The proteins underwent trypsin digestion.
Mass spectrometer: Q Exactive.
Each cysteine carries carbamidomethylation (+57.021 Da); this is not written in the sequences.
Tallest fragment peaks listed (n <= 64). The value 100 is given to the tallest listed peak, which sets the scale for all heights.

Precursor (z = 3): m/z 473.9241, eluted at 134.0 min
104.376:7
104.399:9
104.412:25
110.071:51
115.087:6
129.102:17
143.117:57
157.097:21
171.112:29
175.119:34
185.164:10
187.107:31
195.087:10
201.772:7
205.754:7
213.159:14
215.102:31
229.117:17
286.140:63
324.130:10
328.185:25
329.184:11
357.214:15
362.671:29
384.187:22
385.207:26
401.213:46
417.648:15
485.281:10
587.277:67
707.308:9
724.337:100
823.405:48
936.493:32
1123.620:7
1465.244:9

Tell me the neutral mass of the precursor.
1418.750 Da. Working: subtract the proton mass 1.00728 from the m/z, then multiply by 3.

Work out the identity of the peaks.
m/z 175.12: y1
m/z 401.21: y3
m/z 587.28: y5
m/z 724.34: y6
m/z 362.67: y6²⁺
m/z 823.41: y7
m/z 936.49: y8
m/z 157.10: b2
m/z 385.21: b4
m/z 384.19: y3-NH3
m/z 707.31: y6-NH3
m/z 129.10: a2
m/z 357.21: a4
m/z 143.12: internal-GL-CO
m/z 171.11: internal-GL
m/z 185.16: internal-VL-CO
m/z 187.11: internal-DV-CO
m/z 195.09: internal-HG
m/z 213.16: internal-VL
m/z 215.10: internal-DV
m/z 229.12: internal-LD
m/z 286.14: internal-GLD
m/z 324.13: internal-HGE
m/z 328.19: internal-LDV
m/z 110.07: imm(H)

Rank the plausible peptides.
{"VGLDVLVHGEPER": "confident, 99%"}

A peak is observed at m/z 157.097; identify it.
The peak at m/z 157.097 comes from b2, that is, the first 2 residues (VG), charge 1+.